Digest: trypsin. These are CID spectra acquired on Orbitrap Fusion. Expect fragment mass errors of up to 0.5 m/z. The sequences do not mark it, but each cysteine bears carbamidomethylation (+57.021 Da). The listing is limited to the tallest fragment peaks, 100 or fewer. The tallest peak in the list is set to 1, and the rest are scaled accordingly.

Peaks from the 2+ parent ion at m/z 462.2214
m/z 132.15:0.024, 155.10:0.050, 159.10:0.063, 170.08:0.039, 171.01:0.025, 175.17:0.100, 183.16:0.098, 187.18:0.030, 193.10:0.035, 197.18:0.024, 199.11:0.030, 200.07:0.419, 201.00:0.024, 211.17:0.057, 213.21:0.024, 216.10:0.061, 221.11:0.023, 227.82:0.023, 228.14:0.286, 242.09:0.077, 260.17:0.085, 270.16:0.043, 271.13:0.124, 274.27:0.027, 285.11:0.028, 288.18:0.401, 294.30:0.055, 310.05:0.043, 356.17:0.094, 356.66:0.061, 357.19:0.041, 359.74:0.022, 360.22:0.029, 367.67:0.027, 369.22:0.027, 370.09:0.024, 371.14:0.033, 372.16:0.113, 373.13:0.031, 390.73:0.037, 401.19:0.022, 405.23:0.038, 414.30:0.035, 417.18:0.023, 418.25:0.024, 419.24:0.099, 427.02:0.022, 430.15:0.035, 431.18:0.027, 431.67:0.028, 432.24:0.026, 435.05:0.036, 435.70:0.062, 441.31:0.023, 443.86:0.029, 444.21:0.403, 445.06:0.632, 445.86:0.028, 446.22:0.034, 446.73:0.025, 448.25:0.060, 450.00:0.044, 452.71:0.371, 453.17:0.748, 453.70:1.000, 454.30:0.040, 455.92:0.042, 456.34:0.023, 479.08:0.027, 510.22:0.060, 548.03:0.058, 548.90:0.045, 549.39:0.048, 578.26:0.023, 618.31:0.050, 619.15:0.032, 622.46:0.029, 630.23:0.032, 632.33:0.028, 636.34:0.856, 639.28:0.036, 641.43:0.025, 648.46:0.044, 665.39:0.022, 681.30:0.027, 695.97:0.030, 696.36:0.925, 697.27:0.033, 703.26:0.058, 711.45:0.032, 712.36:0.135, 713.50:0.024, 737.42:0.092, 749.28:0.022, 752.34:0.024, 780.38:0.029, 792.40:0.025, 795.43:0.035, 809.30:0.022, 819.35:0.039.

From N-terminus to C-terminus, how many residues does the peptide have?
The peptide is 7 residues long.

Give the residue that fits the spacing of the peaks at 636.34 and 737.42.
The distance between the peaks is 101.08, which fits the residue mass of threonine (T), 101.05.

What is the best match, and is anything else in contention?
#1 WTSTCLR (confidence 98%)

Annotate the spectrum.
175.17 y1
260.17 a2
271.13 y2-NH3 or b2-NH3
288.18 b2 or y2
453.70 p-H2O(2+)
549.39 y4
636.34 y5
737.42 y6
749.28 b6

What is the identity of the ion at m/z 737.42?
The peak at m/z 737.42 is the ion y6, which here means the last 6 residues (TSTCLR), charge 1+.